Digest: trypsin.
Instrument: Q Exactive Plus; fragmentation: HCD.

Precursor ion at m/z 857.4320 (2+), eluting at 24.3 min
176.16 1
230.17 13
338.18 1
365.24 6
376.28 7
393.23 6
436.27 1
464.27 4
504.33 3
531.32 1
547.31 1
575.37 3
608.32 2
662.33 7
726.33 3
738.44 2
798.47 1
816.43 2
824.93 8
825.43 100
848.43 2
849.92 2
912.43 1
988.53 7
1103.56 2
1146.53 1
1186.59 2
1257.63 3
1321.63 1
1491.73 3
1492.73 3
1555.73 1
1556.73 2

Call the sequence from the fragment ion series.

From precursor m/z 857.4320 and charge 2+, the neutral mass comes to 1712.849 Da.

Reading the y ions from the C-terminus, with water plus a proton (19.018) as the start:
y1 376.28: +357.26 = K(+229.16)
y2 504.33: +128.05 = Q
y3 575.37: +71.04 = A
y4 738.44: +163.07 = Y
y6 988.53: +250.09 = perhaps S + Y (order unknown)
y7 1103.56: +115.03 = D
y9 1321.63: +218.07 = perhaps A + M(+15.99), or M + S (order unknown)
What is left from the last y ion to MH+: 392.23 = Y with the terminal +229.16

Here is the b series, read from the N-terminus and starting from a proton (1.007):
b1 393.23: +392.22 = Y with the terminal +229.16
b2 464.27: +71.04 = A
b4 726.33: +262.06 = perhaps D + M(+15.99) (order unknown)

From b 464.27, y 1103.56 and the neutral mass: 147.03 = M(+15.99)

From these steps alone: [TMT6plex]-YAM[Oxidation]D[250.09 Da]YAQK[TMT6plex].

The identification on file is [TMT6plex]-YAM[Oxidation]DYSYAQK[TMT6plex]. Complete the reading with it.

250.09: YS, 250.095 by calculation
Calculated mass 1712.849 Da; observed 1712.849 Da.

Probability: 0.99
Ions assigned: 825.43: p-CH4SO^2+; 230.17: cleaved tag; 662.33: b4-CH4SO; 376.28: y1; 988.53: y6; 393.23: b1; 365.24: a1; 464.27: b2; 726.33: b4; 575.37: y3; 504.33: y2; 1257.63: y9-CH4SO; 738.44: y4; 1186.59: y8-CH4SO; 848.43: p-H2O^2+; 1103.56: y7; 436.27: a2; 1146.53: b8-CH4SO; 547.31: b3-CH4SO; 912.43: b6-CH4SO; 1321.63: y9